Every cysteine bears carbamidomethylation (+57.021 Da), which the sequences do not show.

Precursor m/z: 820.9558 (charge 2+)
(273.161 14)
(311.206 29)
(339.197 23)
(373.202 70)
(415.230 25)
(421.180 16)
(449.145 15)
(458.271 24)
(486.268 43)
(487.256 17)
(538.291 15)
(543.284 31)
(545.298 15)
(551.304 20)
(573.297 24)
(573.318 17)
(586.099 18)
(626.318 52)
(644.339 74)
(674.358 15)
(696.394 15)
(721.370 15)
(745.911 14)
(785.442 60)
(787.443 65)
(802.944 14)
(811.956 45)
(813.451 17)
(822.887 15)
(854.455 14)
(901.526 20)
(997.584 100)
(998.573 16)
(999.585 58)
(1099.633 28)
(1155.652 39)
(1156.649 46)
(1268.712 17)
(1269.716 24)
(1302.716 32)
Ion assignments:
m/z 373.202: y3 +PEK
m/z 573.318: y5 +SL
m/z 674.358: y6 +T
m/z 787.443: y7 +L
m/z 997.584: y9 +PL
m/z 1302.716: y12 +FGT
m/z 785.442: y15++ +PGL
m/z 339.197: b4
m/z 486.268: b5 +F
m/z 543.284: b6 +G
m/z 644.339: b7 +T
m/z 854.455: b9 +PL
m/z 1155.652: b12 +LTS
m/z 1268.712: b13 +L
m/z 626.318: b7-H2O
m/z 311.206: a4
m/z 458.271: a5
m/z 811.956: precursor-H2O++
m/z 415.230: internal PGLF
m/z 573.297: internal PGLFGT
m/z 1156.649: b12 isotope
m/z 1269.716: b13 isotope
Call: APGLFGTPLLTSLPEK (prob. 0.99)
Molecular formula: C77H125N17O22; Calculated mass: 1639.9185 Da; Matched intensity: 72%; Backbone bonds with an ion: 10 of 15; Precursor neutral mass: 1639.897 Da; Peptide ends: one end was not made by the enzyme; Stretches of unproven order: P2-L4, P8-L9, P14-K16

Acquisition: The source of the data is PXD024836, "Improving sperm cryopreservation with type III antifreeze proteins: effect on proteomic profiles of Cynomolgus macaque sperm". Sample conditions: organism: Macaca fascicularis; material: sperm. Digestion enzyme: trypsin. Run on timsTOF Pro.